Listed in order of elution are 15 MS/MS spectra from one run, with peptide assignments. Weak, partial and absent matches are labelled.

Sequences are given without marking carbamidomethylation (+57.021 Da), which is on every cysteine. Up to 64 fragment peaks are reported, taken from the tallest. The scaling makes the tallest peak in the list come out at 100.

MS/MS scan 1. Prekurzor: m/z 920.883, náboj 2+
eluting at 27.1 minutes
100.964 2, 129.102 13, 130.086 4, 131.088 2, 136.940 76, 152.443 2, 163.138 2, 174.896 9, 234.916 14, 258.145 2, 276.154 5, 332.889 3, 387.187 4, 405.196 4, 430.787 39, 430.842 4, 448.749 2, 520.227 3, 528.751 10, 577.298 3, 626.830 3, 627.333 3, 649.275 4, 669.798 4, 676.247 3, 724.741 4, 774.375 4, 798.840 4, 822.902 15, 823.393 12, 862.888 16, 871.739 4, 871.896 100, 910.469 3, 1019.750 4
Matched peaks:
* 129.10 = y1-H2O
* 130.09 = y1-NH3
* 258.15 = y2-H2O
* 276.15 = y2
* 387.19 = y3-H2O
* 405.20 = y3
* 520.23 = y4
* 669.80 = b12-H3PO4(2+)
* 798.84 = b14-H3PO4(2+)
* 871.90 = prec-H3PO4(2+)
* 910.47 = b8
Best candidate: AVKRPNEDS(ph)DEDEEK
Conf.: 90%
Modified residues: phosphorylation on S9
Formula: C70H114N21O35P
Backbone bonds with an ion: 4 of 14
Protein: Cleavage stimulation factor subunit 3 (CSTF3, Q12996)

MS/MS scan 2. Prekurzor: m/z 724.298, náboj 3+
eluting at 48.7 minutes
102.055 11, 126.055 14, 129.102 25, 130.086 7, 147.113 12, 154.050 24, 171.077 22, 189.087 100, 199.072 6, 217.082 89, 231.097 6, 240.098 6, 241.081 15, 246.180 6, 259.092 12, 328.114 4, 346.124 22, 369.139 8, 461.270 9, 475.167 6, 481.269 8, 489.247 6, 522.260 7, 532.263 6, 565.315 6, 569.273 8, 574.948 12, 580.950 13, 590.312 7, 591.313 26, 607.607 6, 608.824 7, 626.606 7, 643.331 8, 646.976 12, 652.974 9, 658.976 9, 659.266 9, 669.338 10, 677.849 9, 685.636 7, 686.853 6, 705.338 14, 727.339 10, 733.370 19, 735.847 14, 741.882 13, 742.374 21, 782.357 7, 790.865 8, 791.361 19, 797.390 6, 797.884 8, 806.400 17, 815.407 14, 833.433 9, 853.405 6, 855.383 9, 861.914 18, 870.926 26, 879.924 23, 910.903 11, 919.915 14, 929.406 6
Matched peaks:
* 102.06 = imm(E)
* 129.10 = y1-H2O
* 130.09 = y1-NH3
* 147.11 = y1
* 189.09 = a2
* 199.07 = b2-H2O
* 217.08 = b2
* 246.18 = y2
* 328.11 = b3-H2O
* 346.12 = b3
* 461.27 = y4
* 475.17 = b4
* 481.27 = y8(2+)
* 565.32 = y10-H3PO4(2+)
* 590.31 = y5
* 608.82 = y11-H3PO4(2+)
* 705.34 = y6
* 735.85 = y13-H3PO4(2+)
* 833.43 = y7
Best candidate: SEEEQS(ph)SSS(ph)VKKDETNVK
Conf.: 40%
Other contenders: SEEEQSS(ph)SS(ph)VKKDETNVK [35%]; SEEEQSSS(ph)S(ph)VKKDETNVK [5%]; SEEEQSS(ph)S(ph)SVKKDETNVK [5%]
Protein: Heterogeneous nuclear ribonucleoproteins C1/C2 (HNRNPC, P07910)

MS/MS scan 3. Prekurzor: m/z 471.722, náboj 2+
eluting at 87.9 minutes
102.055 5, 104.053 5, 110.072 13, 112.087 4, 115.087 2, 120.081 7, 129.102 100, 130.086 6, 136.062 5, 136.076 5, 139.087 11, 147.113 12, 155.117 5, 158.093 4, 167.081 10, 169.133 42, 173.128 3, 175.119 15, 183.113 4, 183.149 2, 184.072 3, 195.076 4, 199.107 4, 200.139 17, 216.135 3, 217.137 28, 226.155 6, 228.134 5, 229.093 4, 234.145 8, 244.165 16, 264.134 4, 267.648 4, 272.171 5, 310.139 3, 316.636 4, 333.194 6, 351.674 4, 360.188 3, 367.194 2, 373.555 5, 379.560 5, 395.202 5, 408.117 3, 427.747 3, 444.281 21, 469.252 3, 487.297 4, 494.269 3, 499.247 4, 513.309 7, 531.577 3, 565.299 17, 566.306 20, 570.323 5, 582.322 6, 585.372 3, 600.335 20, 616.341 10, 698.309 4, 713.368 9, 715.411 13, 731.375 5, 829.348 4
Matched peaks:
* 104.05 = imm(M)
* 129.10 = y1-H2O
* 130.09 = y1-NH3
* 147.11 = y1
* 216.14 = y2-H2O
* 217.14 = a2
* 234.15 = y2
* 444.28 = y4
* 600.34 = y6-H3PO4
* 698.31 = y6
* 731.38 = y7-H3PO4
* 829.35 = y7
Best candidate: IMSS(ph)PLSK
Conf.: 90%
Other contenders: IMS(ph)SPLSK [5%]
Modified residues: phosphorylation on S4
Formula: C37H68N9O15PS
Backbone bonds with an ion: 5 of 7

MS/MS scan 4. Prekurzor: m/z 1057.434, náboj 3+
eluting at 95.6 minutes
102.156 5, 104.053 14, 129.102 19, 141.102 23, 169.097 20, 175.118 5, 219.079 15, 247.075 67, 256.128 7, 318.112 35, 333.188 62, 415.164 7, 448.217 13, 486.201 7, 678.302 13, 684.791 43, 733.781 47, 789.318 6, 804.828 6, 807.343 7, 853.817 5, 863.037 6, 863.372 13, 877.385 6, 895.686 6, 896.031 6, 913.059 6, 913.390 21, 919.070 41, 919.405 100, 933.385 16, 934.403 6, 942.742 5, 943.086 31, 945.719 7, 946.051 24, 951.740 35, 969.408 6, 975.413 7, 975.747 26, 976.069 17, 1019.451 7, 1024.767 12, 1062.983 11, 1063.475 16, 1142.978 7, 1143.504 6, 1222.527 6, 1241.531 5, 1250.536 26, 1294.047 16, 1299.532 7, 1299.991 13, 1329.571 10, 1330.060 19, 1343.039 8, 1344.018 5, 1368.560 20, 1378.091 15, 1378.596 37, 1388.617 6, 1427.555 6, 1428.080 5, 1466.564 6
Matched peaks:
* 104.05 = imm(M)
* 141.10 = internal AP-CO
* 169.10 = internal AP
* 175.12 = y1
* 219.08 = a2
* 247.08 = b2
* 256.13 = internal PAS
* 318.11 = b3
* 333.19 = y3
* 415.16 = b4
* 448.22 = y4
* 486.20 = b5
* 678.30 = y6
* 684.79 = y14-H3PO4(2+)
* 733.78 = y14(2+)
* 807.34 = y7
* 853.82 = y16-NH3(2+)
* 877.39 = y17-H3PO4(2+)
* 933.39 = y9-H3PO4
* 934.40 = y18-H3PO4(2+)
* 975.41 = y29(3+)
* 1019.45 = y20-H3PO4(2+)
* 1024.77 = prec-H3PO4(3+)
* 1062.98 = y21-H3PO4(2+)
* 1250.54 = y25-H3PO4(2+)
* 1294.05 = y26-H3PO4(2+)
* 1299.53 = y25(2+)
* 1329.57 = y27-H3PO4(2+)
* 1343.04 = y26(2+)
* 1368.56 = y14-H3PO4
* 1378.09 = y28-H3PO4(2+)
* 1378.60 = y28-H3PO4(2+) isotope
* 1466.56 = y14
Best candidate: MDAPASGSACSGLNKQEPGGSHGS(ph)ETEDTGR
Conf.: 85%
Other contenders: MDAPASGSACSGLNKQEPGGS(ph)HGSETEDTGR [10%]
Modified residues: phosphorylation on S24
Formula: C120H193N40O55PS2
Backbone bonds with an ion: 11 of 30
Protein: G patch domain-containing protein 8 (GPATCH8, Q9UKJ3)

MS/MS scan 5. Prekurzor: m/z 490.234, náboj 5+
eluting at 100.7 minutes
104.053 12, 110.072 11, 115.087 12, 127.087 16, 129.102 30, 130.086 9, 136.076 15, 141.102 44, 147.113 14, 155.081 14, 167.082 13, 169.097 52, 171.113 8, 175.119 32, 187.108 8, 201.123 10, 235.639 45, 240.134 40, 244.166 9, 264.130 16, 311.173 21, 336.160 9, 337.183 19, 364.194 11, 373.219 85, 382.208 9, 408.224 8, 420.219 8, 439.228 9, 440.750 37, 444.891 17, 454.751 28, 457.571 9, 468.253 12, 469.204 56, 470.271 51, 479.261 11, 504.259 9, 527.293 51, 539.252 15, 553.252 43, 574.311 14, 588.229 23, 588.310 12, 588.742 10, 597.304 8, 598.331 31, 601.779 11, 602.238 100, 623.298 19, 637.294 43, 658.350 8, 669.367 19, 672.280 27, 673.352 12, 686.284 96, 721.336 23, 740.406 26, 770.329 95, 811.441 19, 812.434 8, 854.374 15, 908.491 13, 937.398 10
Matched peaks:
* 127.09 = internal GP-CO
* 136.08 = imm(Y)
* 141.10 = internal PA-CO
* 155.08 = internal GP
* 169.10 = internal PA
* 175.12 = y1
* 235.64 = y4(2+)
* 240.13 = internal APA
* 311.17 = internal APAA
* 337.18 = b5-H3PO4(2+)
* 373.22 = y3
* 382.21 = internal PAAAA
* 408.22 = internal PAPAA
* 439.23 = internal PAAAAG
* 454.75 = y10(2+)
* 469.20 = b7-H3PO4(2+)
* 470.27 = y4
* 479.26 = internal PAPAAA
* 527.29 = y5
* 553.25 = b9-H3PO4(2+)
* 574.31 = y13(2+)
* 598.33 = y6
* 601.78 = b10-H3PO4(2+)
* 602.24 = b9(2+)
* 637.29 = b11-H3PO4(2+)
* 669.37 = y7
* 673.35 = b5-H3PO4
* 686.28 = b11(2+)
* 721.34 = b13-H3PO4(2+)
* 740.41 = y8
* 770.33 = b13(2+)
* 811.44 = y9
* 854.37 = b15(2+)
* 908.49 = y10
* 937.40 = b7-H3PO4
Best candidate: YRQRS(ph)PS(ph)PAPAPAPAAAAGPPTR
Conf.: 98%
Modified residues: phosphorylation on S5 and phosphorylation on S7
Formula: C100H161N33O35P2
Backbone bonds with an ion: 12 of 22
Protein: Splicing factor, arginine/serine-rich 19 (SCAF1, Q9H7N4)

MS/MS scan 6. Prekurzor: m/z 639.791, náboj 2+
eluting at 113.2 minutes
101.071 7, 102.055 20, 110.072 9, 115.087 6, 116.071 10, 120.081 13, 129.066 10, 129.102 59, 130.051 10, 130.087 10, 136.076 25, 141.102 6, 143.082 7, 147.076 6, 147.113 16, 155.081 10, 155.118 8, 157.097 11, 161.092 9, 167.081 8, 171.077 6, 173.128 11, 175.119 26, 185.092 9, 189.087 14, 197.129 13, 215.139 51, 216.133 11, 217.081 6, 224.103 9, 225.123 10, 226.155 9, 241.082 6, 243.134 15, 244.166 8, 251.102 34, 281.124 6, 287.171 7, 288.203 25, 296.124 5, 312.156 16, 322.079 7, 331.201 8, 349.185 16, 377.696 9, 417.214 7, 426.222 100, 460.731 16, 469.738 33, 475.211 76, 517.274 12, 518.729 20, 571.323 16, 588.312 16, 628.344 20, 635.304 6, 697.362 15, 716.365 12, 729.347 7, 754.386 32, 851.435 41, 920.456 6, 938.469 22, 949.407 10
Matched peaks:
* 102.06 = a1
* 155.08 = internal PG
* 157.10 = internal SP-CO
* 167.08 = internal SP-H2O
* 175.12 = y1
* 185.09 = internal SP
* 215.14 = a2
* 225.12 = b2-H2O
* 243.13 = b2
* 288.20 = y2
* 312.16 = b3-H2O
* 322.08 = internal PGS(ph)
* 349.19 = y7-H3PO4(2+)
* 377.70 = y8-H3PO4(2+)
* 426.22 = y9-H3PO4(2+)
* 469.74 = y10-H3PO4(2+)
* 475.21 = y9(2+)
* 518.73 = y10(2+)
* 571.32 = y5
* 628.34 = y6
* 697.36 = y7-H3PO4
* 754.39 = y8-H3PO4
* 851.44 = y9-H3PO4
* 938.47 = y10-H3PO4
* 949.41 = y9
Best candidate: EISPGS(ph)GPGEIR
Conf.: 99%
Modified residues: phosphorylation on S6
Formula: C50H84N15O22P
Backbone bonds with an ion: 6 of 11
Protein: Band 4.1-like protein 2 (EPB41L2, O43491)

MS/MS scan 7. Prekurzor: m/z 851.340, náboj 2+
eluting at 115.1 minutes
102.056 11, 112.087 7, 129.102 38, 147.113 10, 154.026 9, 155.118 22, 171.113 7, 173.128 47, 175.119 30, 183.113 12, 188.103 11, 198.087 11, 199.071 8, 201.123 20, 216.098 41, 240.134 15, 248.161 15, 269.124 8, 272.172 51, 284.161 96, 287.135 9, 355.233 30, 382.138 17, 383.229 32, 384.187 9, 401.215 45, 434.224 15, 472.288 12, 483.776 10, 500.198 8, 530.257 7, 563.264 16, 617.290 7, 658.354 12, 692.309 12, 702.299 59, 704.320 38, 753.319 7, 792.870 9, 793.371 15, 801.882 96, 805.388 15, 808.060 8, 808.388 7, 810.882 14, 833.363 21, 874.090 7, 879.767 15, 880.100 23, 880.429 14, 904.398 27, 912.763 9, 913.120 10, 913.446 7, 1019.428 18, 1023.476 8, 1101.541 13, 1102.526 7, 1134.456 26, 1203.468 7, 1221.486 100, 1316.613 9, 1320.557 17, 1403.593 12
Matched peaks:
* 102.06 = imm(E)
* 112.09 = imm(R-NH3)
* 173.13 = a2
* 175.12 = y1
* 183.11 = b2-H2O
* 201.12 = b2
* 284.16 = b3-H3PO4
* 287.14 = y2-NH3
* 382.14 = b3
* 383.23 = b4-H3PO4
* 384.19 = y3-NH3
* 401.22 = y3
* 530.26 = y4
* 617.29 = y5
* 702.30 = y13-H3PO4(2+)
* 704.32 = y6
* 833.36 = y7
* 904.40 = y8
* 1019.43 = y9
* 1134.46 = y10
* 1203.47 = y11-H2O
* 1221.49 = y11
* 1320.56 = y12
* 1403.59 = y13-H3PO4
Best candidate: SLT(ph)VSDDAESSEPER
Conf.: 90%
Modified residues: phosphorylation on T3
Formula: C64H105N18O34P
Backbone bonds with an ion: 12 of 14
Protein: Biorientation of chromosomes in cell division protein 1-like 1 (BOD1L1, Q8NFC6)

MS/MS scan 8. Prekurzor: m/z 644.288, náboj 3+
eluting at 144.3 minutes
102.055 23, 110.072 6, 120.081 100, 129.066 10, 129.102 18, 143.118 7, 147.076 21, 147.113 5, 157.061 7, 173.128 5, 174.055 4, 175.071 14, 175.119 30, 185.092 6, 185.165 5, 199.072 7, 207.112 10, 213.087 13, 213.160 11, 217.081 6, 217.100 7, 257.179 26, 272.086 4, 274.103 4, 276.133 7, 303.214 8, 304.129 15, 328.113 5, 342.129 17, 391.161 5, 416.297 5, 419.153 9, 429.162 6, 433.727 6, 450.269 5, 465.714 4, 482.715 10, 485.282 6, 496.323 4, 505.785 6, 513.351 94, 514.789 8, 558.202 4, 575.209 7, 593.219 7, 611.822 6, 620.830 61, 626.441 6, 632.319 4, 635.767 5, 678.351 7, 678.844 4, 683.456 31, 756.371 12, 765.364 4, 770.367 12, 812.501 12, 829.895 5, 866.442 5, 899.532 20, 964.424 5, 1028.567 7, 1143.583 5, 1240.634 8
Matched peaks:
* 102.06 = imm(E)
* 120.08 = imm(F)
* 147.08 = a2
* 157.06 = b2-H2O
* 175.07 = b2
* 175.12 = y1
* 185.09 = internal DP-CO
* 199.07 = internal ES-H2O
* 213.09 = internal DP
* 217.08 = internal ES
* 257.18 = y4(2+)
* 274.10 = internal SEG
* 303.21 = y2
* 304.13 = b3-H2O
* 328.11 = internal DPD
* 342.13 = internal PDE
* 391.16 = b4-H3PO4
* 416.30 = y3
* 429.16 = internal PDES
* 450.27 = y8(2+)
* 496.32 = y4-NH3
* 505.79 = y9-H2O(2+)
* 513.35 = y4
* 514.79 = y9(2+)
* 558.20 = internal PDESE
* 593.22 = b6-H3PO4
* 611.82 = y11-H2O(2+)
* 620.83 = y11(2+)
* 626.44 = y5
* 678.35 = y12(2+)
* 683.46 = y6
* 756.37 = y14-H3PO4(2+)
* 812.50 = y7
* 899.53 = y8
* 1028.57 = y9
Best candidate: SSFS(ph)SDPDESEGIPLKR
Conf.: 50%
Other contenders: SSFSS(ph)DPDESEGIPLKR [45%]
Protein: Isoform Short of Proliferation marker protein Ki-67 (MKI67, P46013-2)

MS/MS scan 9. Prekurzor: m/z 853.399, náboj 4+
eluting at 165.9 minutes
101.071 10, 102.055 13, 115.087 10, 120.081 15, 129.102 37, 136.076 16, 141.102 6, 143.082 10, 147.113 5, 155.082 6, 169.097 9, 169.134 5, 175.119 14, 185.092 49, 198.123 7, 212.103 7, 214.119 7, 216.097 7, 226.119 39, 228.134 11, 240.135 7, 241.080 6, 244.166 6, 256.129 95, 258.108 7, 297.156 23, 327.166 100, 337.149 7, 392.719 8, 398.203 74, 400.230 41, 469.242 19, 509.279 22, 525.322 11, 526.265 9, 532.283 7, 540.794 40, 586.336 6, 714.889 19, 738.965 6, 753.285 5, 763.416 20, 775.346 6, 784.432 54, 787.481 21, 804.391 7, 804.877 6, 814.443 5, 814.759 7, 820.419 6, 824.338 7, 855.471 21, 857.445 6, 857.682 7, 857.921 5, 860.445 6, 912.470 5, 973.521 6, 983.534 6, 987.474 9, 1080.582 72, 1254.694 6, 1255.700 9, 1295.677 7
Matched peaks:
* 101.07 = imm(Q)
* 102.06 = imm(E)
* 115.09 = internal AA-CO
* 141.10 = internal PA-CO
* 143.08 = internal AA
* 155.08 = internal GP
* 169.10 = internal PA
* 175.12 = y1
* 185.09 = b2
* 198.12 = internal QP-CO
* 214.12 = internal AAA
* 216.10 = internal SQ
* 226.12 = internal QP
* 228.13 = a3
* 256.13 = b3
* 258.11 = internal AGE
* 297.16 = internal PQA
* 327.17 = b4
* 392.72 = y8(2+)
* 398.20 = b5
* 400.23 = y4
* 469.24 = b6
* 526.27 = b7
* 532.28 = y11-NH3(2+)
* 540.79 = y11(2+)
* 586.34 = y6
* 784.43 = y8
* 855.47 = y9
* 983.53 = y10
* 1080.58 = y11
* 1295.68 = y13
Best candidate: (ac)-AAAAAAGSGT(ph)PREEEGPAGEAAASQPQAPTSVPGAR
Conf.: 60%
Other contenders: (ac)-AAAAAAGS(ph)GTPREEEGPAGEAAASQPQAPTSVPGAR [25%]
Protein: DNA polymerase epsilon subunit 4 (POLE4, Q9NR33)

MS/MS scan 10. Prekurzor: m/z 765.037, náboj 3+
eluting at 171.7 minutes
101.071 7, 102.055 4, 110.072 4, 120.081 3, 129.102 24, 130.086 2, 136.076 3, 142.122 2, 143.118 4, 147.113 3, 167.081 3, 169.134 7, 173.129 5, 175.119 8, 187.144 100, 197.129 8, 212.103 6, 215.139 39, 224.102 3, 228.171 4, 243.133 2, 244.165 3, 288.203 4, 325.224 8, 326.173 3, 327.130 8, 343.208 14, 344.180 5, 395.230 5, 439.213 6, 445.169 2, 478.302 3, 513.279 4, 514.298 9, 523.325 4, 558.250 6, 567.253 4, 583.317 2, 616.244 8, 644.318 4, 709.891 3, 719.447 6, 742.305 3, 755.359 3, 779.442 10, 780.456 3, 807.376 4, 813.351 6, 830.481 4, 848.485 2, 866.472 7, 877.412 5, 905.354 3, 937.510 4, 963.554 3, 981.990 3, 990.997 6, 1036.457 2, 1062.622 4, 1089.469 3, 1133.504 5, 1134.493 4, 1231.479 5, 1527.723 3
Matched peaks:
* 102.06 = imm(E)
* 136.08 = imm(Y)
* 175.12 = y1
* 187.14 = a2
* 197.13 = b2-H2O
* 212.10 = internal PN
* 215.14 = b2
* 228.17 = internal VK
* 243.13 = internal LE
* 325.22 = internal PVK
* 326.17 = b3-H2O
* 327.13 = internal PND
* 343.21 = y3
* 344.18 = b3
* 395.23 = internal PPTV
* 513.28 = y5-H3PO4
* 567.25 = y10-H3PO4(2+)
* 616.24 = y10(2+)
* 644.32 = y6-H3PO4
* 742.31 = y6
* 807.38 = y7-H3PO4
* 813.35 = y14(2+)
* 877.41 = y15(2+)
* 905.35 = y7
* 963.55 = b9
* 991.00 = y18-H3PO4(2+)
* 1036.46 = y9-H3PO4
* 1062.62 = b10
* 1133.50 = y10-H3PO4
* 1231.48 = y10
* 1527.72 = y14-H3PO4
Best candidate: TLEPVKPPTVPNDYMTS(ph)PAR
Conf.: 90%
Other contenders: TLEPVKPPTVPNDYMT(ph)SPAR [10%]
Modified residues: phosphorylation on S17
Formula: C98H158N25O34PS
Backbone bonds with an ion: 10 of 19
Protein: Abl interactor 1 (ABI1, Q8IZP0)

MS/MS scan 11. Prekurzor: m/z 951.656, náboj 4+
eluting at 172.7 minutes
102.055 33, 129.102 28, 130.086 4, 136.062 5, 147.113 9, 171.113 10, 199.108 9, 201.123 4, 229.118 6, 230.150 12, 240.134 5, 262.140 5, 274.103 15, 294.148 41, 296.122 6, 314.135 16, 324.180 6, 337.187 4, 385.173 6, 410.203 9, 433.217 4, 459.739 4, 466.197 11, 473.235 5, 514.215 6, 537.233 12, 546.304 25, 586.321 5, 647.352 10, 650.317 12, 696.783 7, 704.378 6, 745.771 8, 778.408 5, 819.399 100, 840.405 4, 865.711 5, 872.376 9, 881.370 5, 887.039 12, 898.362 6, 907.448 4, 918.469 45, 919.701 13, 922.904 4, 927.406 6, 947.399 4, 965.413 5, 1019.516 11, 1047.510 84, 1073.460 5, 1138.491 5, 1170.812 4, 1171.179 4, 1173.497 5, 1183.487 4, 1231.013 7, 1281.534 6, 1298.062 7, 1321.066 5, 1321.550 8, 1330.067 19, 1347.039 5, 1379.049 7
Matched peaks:
* 102.06 = imm(E)
* 129.10 = y1-H2O
* 130.09 = y1-NH3
* 147.11 = y1
* 171.11 = internal PT-CO
* 199.11 = internal PT
* 201.12 = internal VE-CO
* 229.12 = internal VE
* 230.15 = y2-CH4SO
* 274.10 = internal TGD
* 294.15 = y2
* 296.12 = internal PTD-H2O
* 314.14 = internal PTD
* 324.18 = b5(2+)
* 385.17 = internal PTDA
* 410.20 = b7(2+)
* 433.22 = b3
* 459.74 = b8(2+)
* 466.20 = y4
* 473.24 = y5-CH4SO
* 514.22 = internal PTDAE
* 537.23 = y5
* 546.30 = b4
* 586.32 = y6-CH4SO
* 647.35 = b5
* 650.32 = y6
* 704.38 = b6
* 778.41 = y7
* 819.40 = b7
* 872.38 = y15-H3PO4(2+)
* 907.45 = y8
* 918.47 = b8
* 919.70 = y23(3+)
* 947.40 = prec-NH3(4+)
* 965.41 = y16-H3PO4(2+)
* 1019.52 = a9
* 1047.51 = b9
* 1073.46 = y18-H3PO4(2+)
* 1170.81 = b30(3+)
* 1173.50 = y30(3+)
* 1231.01 = y21-H3PO4(2+)
* 1281.53 = y22-H3PO4(2+)
* 1330.07 = y23-H3PO4(2+)
* 1347.04 = y23-CH4SO(2+)
* 1379.05 = y23(2+)
Best candidate: REFITGDVEPTDAESEWHS(ph)ENEEEEKLAGDM(ox)K
Conf.: 90%
Other contenders: REFITGDVEPTDAES(ph)EWHSENEEEEKLAGDM(ox)K [10%]
Modified residues: phosphorylation on S19 and oxidation on M31
Formula: C156H236N41O66PS
Backbone bonds with an ion: 15 of 31
Protein: Nucleosome assembly protein 1-like 4 (NAP1L4, Q99733)

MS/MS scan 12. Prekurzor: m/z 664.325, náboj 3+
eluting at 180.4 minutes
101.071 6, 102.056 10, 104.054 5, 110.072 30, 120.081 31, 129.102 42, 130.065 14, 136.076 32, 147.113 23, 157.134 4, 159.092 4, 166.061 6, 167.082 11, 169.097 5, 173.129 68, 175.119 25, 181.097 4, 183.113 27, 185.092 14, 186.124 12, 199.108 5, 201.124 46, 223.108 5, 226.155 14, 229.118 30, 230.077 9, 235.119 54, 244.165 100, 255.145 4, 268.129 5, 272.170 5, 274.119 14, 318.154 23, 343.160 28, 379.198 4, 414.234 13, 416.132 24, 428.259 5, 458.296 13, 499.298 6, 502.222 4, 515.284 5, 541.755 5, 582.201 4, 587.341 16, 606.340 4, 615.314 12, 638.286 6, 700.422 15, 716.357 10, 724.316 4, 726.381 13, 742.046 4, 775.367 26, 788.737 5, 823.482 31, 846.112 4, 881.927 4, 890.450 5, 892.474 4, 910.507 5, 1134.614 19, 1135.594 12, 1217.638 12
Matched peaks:
* 102.06 = imm(E)
* 110.07 = imm(H)
* 129.10 = y1-H2O
* 136.08 = imm(Y)
* 147.11 = y1
* 167.08 = internal PS-H2O
* 185.09 = internal PS
* 201.12 = a2
* 226.16 = y2-H2O
* 229.12 = b2
* 230.08 = internal DN
* 235.12 = internal PH
* 244.17 = y2
* 343.16 = b3
* 416.13 = internal PHT(ph)
* 458.30 = y4
* 587.34 = y5
* 700.42 = y6
* 726.38 = y13-H3PO4(2+)
* 775.37 = y13(2+)
* 881.93 = y15(2+)
* 890.45 = y16-H3PO4(2+)
* 1134.61 = y10
* 1217.64 = y11-H3PO4
Best candidate: LDNVPHT(ph)PSSYIETLPK
Conf.: 85%
Other contenders: LDNVPHTPS(ph)SYIETLPK [5%]; LDNVPHTPSS(ph)YIETLPK [5%]
Modified residues: phosphorylation on T7
Formula: C86H136N21O31P
Backbone bonds with an ion: 9 of 16
Protein: Nucleosome assembly protein 1-like 4 (NAP1L4, Q99733)

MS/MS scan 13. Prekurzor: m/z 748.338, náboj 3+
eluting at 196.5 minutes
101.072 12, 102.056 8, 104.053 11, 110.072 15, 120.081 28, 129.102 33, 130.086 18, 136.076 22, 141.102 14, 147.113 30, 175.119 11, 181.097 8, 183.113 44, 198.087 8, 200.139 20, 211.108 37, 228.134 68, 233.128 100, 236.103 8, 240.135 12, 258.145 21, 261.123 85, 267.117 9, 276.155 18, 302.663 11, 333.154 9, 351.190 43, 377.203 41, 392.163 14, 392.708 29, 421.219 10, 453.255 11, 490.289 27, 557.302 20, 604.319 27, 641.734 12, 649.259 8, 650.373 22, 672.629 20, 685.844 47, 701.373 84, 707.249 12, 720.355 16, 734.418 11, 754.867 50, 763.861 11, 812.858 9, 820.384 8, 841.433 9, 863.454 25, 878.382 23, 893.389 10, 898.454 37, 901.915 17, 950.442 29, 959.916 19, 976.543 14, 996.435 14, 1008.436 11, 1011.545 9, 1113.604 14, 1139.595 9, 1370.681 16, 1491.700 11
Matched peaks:
* 102.06 = imm(E)
* 104.05 = imm(M)
* 110.07 = imm(H)
* 129.10 = y1-H2O
* 130.09 = y1-NH3
* 136.08 = imm(Y)
* 147.11 = y1
* 200.14 = a2
* 211.11 = b2-NH3
* 228.13 = b2
* 258.15 = y2-H2O
* 276.16 = y2
* 377.20 = y3
* 392.16 = internal PYM
* 490.29 = y4
* 557.30 = y9(2+)
* 672.63 = y16(3+)
* 685.84 = y11(2+)
* 720.36 = y12-H3PO4(2+)
* 734.42 = y6
* 812.86 = y13(2+)
* 863.45 = y7
* 878.38 = y14(2+)
* 959.92 = y15(2+)
* 976.54 = y8
* 1008.44 = y16(2+)
* 1113.60 = y9
* 1370.68 = y11
Best candidate: INPYMSS(ph)PCHIEMILTEK
Conf.: 98%
Modified residues: phosphorylation on S7
Formula: C94H152N23O32PS3
Backbone bonds with an ion: 13 of 17
Protein: Large ribosomal subunit protein uL22 (RPL17, P18621)

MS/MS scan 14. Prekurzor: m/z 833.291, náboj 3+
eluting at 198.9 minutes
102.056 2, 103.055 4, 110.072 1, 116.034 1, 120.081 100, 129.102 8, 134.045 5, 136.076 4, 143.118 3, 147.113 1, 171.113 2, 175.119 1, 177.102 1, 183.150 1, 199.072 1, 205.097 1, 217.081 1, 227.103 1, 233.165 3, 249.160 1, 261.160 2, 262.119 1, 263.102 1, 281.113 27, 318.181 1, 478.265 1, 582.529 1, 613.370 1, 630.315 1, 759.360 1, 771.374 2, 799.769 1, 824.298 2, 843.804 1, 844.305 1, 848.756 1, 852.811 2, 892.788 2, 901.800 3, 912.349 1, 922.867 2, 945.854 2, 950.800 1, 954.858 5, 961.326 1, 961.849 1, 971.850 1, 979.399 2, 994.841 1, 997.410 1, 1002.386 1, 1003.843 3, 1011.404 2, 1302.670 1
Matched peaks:
* 102.06 = imm(E)
* 116.03 = y1-H2O
* 120.08 = imm(F)
* 134.05 = y1
* 143.12 = internal GL-CO
* 171.11 = internal GL
* 177.10 = internal GF-CO
* 205.10 = internal GF
* 217.08 = a2
* 233.17 = internal LF-CO
* 261.16 = internal LF
* 262.12 = internal GFG
* 263.10 = y2-H2O
* 281.11 = y2
* 318.18 = internal FGL
* 630.32 = b5
* 759.36 = b6
* 799.77 = b13-H3PO4(2+)
* 848.76 = b13(2+)
* 901.80 = b15-H3PO4(2+)
* 950.80 = b15(2+)
* 1003.84 = b17-H3PO4(2+)
Best candidate: DEKKEES(ph)EES(ph)DDDM(ox)GFGLFD
Conf.: 90%
Modified residues: phosphorylation on S7, phosphorylation on S10 and oxidation on M14
Formula: C96H142N22O50P2S
Backbone bonds with an ion: 6 of 19
Protein: Large ribosomal subunit protein P2 (RPLP2, P05387)

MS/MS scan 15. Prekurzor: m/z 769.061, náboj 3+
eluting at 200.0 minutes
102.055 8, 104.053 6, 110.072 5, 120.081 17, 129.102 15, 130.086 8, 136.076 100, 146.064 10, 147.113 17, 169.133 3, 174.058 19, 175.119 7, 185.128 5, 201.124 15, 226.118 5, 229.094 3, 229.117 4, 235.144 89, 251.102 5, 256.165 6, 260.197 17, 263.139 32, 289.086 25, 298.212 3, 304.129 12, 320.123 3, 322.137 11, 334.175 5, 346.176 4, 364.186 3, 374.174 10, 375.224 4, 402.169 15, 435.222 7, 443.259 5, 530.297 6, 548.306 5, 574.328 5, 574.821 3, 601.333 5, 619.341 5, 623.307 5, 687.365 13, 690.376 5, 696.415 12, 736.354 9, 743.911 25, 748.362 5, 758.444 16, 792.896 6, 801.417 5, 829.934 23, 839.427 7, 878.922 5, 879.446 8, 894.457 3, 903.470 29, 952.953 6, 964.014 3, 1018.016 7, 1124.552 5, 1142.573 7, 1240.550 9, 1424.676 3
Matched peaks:
* 129.10 = y1-H2O
* 130.09 = y1-NH3
* 136.08 = imm(Y)
* 147.11 = y1
* 185.13 = internal LA
* 201.12 = internal DI-CO
* 229.09 = internal GGN
* 229.12 = internal DI
* 235.14 = a2
* 251.10 = internal SY
* 256.17 = internal LAA
* 260.20 = y2
* 263.14 = b2
* 298.21 = internal LLA
* 304.13 = internal ASY-H2O
* 322.14 = internal ASY
* 334.18 = b3
* 346.18 = internal SYL-H2O
* 364.19 = internal SYL
* 375.22 = y3
* 435.22 = internal ASYL
* 748.36 = y15(2+)
* 758.44 = y7
* 1142.57 = y12-H3PO4
* 1240.55 = y12
* 1424.68 = y14
Best candidate: YVASYLLAALGGNSS(ph)PSAKDIK
Conf.: 75%
Other contenders: YVASYLLAALGGNS(ph)SPSAKDIK [15%]
Protein: Large ribosomal subunit protein P2 (RPLP2, P05387)

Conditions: Source species: Homo sapiens. The proteins had been digested by trypsin. Precursors were fragmented using HCD; instrument: Q Exactive Plus.